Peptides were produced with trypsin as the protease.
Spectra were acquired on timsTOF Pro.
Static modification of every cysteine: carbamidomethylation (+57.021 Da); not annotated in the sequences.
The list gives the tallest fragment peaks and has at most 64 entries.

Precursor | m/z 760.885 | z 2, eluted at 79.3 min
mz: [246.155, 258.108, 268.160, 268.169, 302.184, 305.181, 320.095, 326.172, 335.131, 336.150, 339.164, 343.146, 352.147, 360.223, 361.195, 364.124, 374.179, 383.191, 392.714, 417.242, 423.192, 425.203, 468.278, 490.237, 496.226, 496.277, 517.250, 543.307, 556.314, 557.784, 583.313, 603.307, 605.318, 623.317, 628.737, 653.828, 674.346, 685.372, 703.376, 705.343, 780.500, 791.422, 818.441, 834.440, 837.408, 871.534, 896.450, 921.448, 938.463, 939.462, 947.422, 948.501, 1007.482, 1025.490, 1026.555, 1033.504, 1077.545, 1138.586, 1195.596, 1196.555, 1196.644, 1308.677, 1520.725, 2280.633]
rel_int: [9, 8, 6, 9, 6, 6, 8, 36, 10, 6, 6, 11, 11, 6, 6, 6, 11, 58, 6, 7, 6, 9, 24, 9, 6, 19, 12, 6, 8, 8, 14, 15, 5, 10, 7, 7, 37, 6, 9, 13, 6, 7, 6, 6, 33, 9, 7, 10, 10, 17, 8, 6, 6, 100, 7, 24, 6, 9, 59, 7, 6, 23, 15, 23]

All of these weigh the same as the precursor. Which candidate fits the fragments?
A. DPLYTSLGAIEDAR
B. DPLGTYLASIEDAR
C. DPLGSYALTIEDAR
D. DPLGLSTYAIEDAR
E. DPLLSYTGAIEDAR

D - DPLGLSTYAIEDAR. Matched b and y ions stand at 7 for A, 8 for B, 8 for C, 14 for D and 7 for E.

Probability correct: 0.99
Peak labels: y2 at 246.155; b3 at 326.172; int(STY) at 352.147; b4 at 383.191; b5 at 496.277; b6 at 583.313; y5 at 603.307; y6 at 674.346; y13 2+ at 703.376; y7 at 837.408; y8-NH3 at 921.448; y8 at 938.463; y9-H2O at 1007.482; y9 at 1025.490; y10 at 1138.586; y11 at 1195.596; y12 at 1308.677